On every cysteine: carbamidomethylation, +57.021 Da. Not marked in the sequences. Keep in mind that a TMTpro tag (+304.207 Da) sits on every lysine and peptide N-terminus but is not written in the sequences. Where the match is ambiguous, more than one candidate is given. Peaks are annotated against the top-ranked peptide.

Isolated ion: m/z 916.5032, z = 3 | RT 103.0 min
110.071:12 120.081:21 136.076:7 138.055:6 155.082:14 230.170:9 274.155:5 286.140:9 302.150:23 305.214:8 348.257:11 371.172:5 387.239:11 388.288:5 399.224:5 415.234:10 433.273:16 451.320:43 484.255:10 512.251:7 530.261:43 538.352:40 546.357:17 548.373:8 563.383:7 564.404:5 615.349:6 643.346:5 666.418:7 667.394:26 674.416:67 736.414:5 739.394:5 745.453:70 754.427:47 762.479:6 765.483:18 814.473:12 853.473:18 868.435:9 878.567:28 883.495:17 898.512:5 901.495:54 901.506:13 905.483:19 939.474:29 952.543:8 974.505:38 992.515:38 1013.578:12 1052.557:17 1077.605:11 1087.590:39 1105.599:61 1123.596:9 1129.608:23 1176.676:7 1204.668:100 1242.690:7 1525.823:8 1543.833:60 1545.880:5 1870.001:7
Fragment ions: imm(F) (120.08), int(PG) (155.08), int(PGF) (302.15), tag ion (305.21), int(PGFI) (415.23), b1 (433.27), y1 (451.32), int(PGFID) (530.26), y2 (538.35), b2 (546.36), int(PGFIDI) (643.35), y3 (667.39), b3 (674.42), y4-H2O (736.41), b4 (745.45), y4 (754.43), y5 (901.50), b5 (905.48), b6-H2O (974.51), b6 (992.52), a7 (1077.61), b7-H2O (1087.59), b7 (1105.60), y7 (1129.61), a8 (1176.68), b8 (1204.67), y8 (1242.69), y11-H2O (1525.82), y11 (1543.83)
Call: QLQACSLVPGFIDIFSESK
How sure: 99%
Chemical formula: C112[13C]14H201N25[15N]4O36S
Calculated monoisotopic mass: 2746.4861 Da
Precursor mass error: +0.6 ppm
Matched intensity: 72%
Bonds covered: 15 of 18
Measured neutral mass: 2746.488 Da
Residues the ladder does not order: P9-F11, D13-I14

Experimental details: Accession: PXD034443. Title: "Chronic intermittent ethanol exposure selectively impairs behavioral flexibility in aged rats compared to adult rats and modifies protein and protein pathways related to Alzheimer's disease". The sample derives from Rattus norvegicus. Sample conditions: material: hippocampus; time: young adult (8 weeks old at start); tmt mix: ethanol gavage and water gavage rats; fraction: 14. The enzyme used for digestion was trypsin. Instrument for these spectra: Q Exactive HF.